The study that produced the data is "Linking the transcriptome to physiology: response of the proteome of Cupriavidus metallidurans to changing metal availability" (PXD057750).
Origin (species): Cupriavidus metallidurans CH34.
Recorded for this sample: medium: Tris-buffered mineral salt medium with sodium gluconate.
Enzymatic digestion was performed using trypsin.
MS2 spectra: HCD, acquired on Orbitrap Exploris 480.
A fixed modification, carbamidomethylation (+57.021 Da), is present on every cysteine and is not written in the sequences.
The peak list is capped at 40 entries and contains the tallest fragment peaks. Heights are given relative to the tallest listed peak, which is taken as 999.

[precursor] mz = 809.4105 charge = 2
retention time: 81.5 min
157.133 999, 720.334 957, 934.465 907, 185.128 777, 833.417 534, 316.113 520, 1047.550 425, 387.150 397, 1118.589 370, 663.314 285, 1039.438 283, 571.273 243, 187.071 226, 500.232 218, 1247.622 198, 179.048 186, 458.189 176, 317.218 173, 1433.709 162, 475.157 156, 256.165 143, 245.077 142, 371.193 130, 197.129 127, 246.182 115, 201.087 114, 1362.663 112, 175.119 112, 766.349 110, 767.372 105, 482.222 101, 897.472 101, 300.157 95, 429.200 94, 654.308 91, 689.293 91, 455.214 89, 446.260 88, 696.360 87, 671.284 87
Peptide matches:
- AIADEALTLGGCEAVK (prob. 0.99)
Elemental formula: C68H116N18O25S | Calculated monoisotopic mass: 1616.8080 Da | Precursor mass error: -0.9 ppm | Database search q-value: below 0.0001 | Protein match: Acetyl-coenzyme A synthetase (acsA, Q1LL27) | Residues: 206-221 | Protein's organism: Cupriavidus metallidurans | Neutral mass: 1616.806 Da | Residues the ladder does not order: A1-I2, G11-C12, V15-K16
Marked peaks:
a(2): 157.133
b(2): 185.128
AD internal: 187.071
EA internal: 201.087
DE internal: 245.077
y(2): 246.182
b(3): 256.165
IAD internal: 300.157
ADE internal: 316.113
y(3): 317.218
b(4): 371.193
ADEA internal: 387.150
IADE internal: 429.200
y(4): 446.260
b(5)-H2O: 482.222
b(5): 500.232
b(6): 571.273
y(6): 663.314
y(7): 720.334
y(8): 833.417
y(9): 934.465
y(10): 1047.550
y(11): 1118.589
y(12): 1247.622
y(13): 1362.663
y(14): 1433.709